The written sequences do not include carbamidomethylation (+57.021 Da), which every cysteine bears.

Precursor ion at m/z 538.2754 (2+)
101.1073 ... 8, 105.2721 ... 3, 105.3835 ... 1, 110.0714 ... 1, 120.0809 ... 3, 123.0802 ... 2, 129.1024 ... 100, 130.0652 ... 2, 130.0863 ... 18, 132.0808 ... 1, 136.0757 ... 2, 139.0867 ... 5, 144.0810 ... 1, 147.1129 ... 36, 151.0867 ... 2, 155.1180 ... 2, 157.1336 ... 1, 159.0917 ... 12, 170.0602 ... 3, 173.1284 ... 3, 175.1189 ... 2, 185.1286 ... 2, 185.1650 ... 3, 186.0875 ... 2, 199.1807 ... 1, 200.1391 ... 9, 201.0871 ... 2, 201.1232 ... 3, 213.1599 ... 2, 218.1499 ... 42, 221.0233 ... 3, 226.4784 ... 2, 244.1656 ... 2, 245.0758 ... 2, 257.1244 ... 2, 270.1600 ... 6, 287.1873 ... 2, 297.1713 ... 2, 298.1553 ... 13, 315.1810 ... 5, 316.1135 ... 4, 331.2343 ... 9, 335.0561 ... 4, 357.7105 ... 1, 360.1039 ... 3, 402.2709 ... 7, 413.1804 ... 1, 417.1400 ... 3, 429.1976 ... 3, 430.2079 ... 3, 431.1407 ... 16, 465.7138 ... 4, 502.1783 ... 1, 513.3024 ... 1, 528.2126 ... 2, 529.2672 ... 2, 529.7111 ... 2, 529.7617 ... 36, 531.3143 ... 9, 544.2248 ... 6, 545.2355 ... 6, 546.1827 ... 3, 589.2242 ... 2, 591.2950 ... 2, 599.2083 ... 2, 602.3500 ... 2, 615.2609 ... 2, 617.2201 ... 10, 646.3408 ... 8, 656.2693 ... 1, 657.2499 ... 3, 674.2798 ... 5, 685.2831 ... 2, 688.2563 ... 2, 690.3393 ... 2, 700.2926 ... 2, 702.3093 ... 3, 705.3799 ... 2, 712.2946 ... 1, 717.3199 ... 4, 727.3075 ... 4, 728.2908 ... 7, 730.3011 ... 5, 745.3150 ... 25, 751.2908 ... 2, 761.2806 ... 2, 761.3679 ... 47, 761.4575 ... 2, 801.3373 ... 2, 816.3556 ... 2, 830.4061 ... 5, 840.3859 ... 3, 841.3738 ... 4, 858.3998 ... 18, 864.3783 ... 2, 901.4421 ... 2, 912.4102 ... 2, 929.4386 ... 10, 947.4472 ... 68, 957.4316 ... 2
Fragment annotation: [(129.1024, "y(1)-H2O"), (947.4472, "y(8)"), (761.3679, "y(7)"), (218.1499, "y(2)"), (147.1129, "y(1)"), (529.7617, "p-NH3++"), (745.3150, "b(6)"), (130.0863, "y(1)-NH3"), (858.3998, "b(7)"), (431.1407, "DDEA internal"), (298.1553, "b(2)-NH3"), (159.0917, "W immonium"), (929.4386, "b(8)"), (531.3143, "y(5)"), (331.2343, "y(3)"), (200.1391, "y(2)-H2O"), (646.3408, "y(6)"), (101.1073, "a(1)"), (402.2709, "y(4)"), (728.2908, "b(6)-NH3"), (545.2355, "b(4)"), (674.2798, "b(5)"), (315.1810, "b(2)"), (830.4061, "a(7)"), (465.7138, "y(8)-NH3++"), (316.1135, "DEA internal"), (727.3075, "b(6)-H2O"), (717.3199, "a(6)"), (841.3738, "b(7)-NH3"), (360.1039, "DDE internal"), (546.1827, "WDDE internal"), (430.2079, "b(3)"), (429.1976, "DEAI internal"), (417.1400, "WDD internal"), (657.2499, "b(5)-NH3"), (201.1232, "y(2)-NH3"), (840.3859, "b(7)-H2O"), (901.4421, "a(8)"), (297.1713, "b(2)-H2O"), (201.0871, "EA internal"), (912.4102, "b(8)-NH3"), (287.1873, "a(2)"), (185.1286, "AI internal"), (528.2126, "b(4)-NH3"), (529.2672, "p-H2O++"), (245.0758, "DE internal"), (656.2693, "b(5)-H2O"), (513.3024, "y(5)-H2O"), (413.1804, "b(3)-NH3"), (157.1336, "AI-CO internal")]
Leading candidate: KWDDEAIAK
Estimated confidence: very strong
PTMs: none | Monoisotopic mass: 1074.5346 Da | Precursor mass error: +1.6 ppm

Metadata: The proteins had been digested by trypsin. These are HCD spectra acquired on Orbitrap Exploris 480.